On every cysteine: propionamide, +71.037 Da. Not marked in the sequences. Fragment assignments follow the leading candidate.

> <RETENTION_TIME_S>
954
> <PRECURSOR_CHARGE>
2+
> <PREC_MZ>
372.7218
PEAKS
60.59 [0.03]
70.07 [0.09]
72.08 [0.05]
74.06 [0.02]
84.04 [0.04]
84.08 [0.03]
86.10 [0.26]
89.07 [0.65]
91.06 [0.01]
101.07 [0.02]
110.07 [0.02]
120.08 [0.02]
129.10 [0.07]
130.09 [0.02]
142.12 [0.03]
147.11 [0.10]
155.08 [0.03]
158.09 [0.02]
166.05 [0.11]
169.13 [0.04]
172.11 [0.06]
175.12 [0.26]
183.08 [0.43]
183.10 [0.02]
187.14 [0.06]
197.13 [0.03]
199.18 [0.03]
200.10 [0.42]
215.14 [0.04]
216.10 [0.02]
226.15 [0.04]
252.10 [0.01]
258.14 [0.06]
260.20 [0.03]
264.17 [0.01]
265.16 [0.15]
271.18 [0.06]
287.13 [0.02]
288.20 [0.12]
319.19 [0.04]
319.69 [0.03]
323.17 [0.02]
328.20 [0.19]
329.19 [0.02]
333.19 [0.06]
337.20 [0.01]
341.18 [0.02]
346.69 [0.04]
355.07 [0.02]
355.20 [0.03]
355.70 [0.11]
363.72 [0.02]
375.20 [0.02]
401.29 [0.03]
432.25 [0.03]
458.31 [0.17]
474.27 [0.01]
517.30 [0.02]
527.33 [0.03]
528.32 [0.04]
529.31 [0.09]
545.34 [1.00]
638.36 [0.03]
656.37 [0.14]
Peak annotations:
  84.04 Imm-Q-NH3
  86.10 Imm-L/I
  101.07 Imm-Q
  158.09 y1-NH3
  172.11 a2
  175.12 y1
  183.08 b2-NH3
  200.10 b2
  216.10 int. QS
  258.14 int. SGL
  264.17 y5-H2O^2
  271.18 y2-NH3
  287.13 b3
  288.20 y2
  328.20 y6-H2O^2
  363.72 parent-H2O^2
  401.29 y3
  458.31 y4
  527.33 y5-H2O
  528.32 y5-NH3
  545.34 y5
  656.37 y6-NH3
Proposed peptides:
1) AQSGLIR - 99%
Modified residues: none; Intensity explained: 60%; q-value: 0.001; Source protein: Adenylyl cyclase-associated protein 1 (CAP1, Q3SYV4); Organism: Bos taurus; Measured neutral mass: 743.429 Da; Stretches of unproven order: A1-Q2

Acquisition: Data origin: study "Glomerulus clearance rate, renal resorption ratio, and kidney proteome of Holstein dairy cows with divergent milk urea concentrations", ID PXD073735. Biological source: Bos taurus. Experimental condition: strain: German Holstein; material: kidney cortex and medulla; medium: total mixed ration, 15% crude protein. Protein cleavage by trypsin. Instrument used: Q Exactive HF.